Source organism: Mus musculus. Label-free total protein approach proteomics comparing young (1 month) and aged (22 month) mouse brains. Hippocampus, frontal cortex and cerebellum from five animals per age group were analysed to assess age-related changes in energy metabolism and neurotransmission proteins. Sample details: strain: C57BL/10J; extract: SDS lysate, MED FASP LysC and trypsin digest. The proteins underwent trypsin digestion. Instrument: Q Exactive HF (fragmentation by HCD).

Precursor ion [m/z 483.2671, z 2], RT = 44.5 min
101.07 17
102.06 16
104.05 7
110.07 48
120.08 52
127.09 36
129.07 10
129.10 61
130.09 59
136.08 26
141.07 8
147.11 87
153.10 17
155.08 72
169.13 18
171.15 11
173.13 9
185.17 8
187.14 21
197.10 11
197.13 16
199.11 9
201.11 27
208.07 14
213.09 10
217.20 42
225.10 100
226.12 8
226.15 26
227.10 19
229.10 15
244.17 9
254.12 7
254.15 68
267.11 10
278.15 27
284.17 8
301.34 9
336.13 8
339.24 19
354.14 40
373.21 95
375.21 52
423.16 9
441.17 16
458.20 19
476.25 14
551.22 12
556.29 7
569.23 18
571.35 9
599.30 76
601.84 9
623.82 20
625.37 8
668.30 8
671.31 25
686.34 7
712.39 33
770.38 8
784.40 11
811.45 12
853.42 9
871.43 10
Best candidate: GPVIPEPEK
Probability correct: 0.99
Also possible: nothing close
Formula: C44H72N10O14 | Calculated monoisotopic mass: 964.5229 Da | Mass error: -3.4 ppm | Share of listed intensity explained: 41% | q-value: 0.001 | From protein: Microtubule-associated protein 6 (Map6, Q7TSJ2) | Organism: Mus musculus | Stretches of unproven order: G1-P2, P5-E6, P7-E8
Fragment ions:
101.07 17 ?
102.06 16 imm(E)
104.05 7 ?
110.07 48 ?
120.08 52 ?
127.09 36 a2
129.07 10 ?
129.10 61 y1-H2O
130.09 59 y1-NH3
136.08 26 ?
141.07 8 ?
147.11 87 y1
153.10 17 ?
155.08 72 b2
169.13 18 ?
171.15 11 ?
173.13 9 ?
185.17 8 ?
187.14 21 ?
197.10 11 ?
197.13 16 ?
199.11 9 ?
201.11 27 ?
208.07 14 ?
213.09 10 ?
217.20 42 ?
225.10 100 ?
226.12 8 ?
226.15 26 a3
227.10 19 ?
229.10 15 ?
244.17 9 ?
254.12 7 ?
254.15 68 b3
267.11 10 ?
278.15 27 ?
284.17 8 ?
301.34 9 ?
336.13 8 ?
339.24 19 ?
354.14 40 ?
373.21 95 y3
375.21 52 ?
423.16 9 ?
441.17 16 ?
458.20 19 ?
476.25 14 ?
551.22 12 ?
556.29 7 ?
569.23 18 ?
571.35 9 ?
599.30 76 y5
601.84 9 ?
623.82 20 ?
625.37 8 ?
668.30 8 ?
671.31 25 ?
686.34 7 ?
712.39 33 y6
770.38 8 ?
784.40 11 ?
811.45 12 y7
853.42 9 ?
871.43 10 ?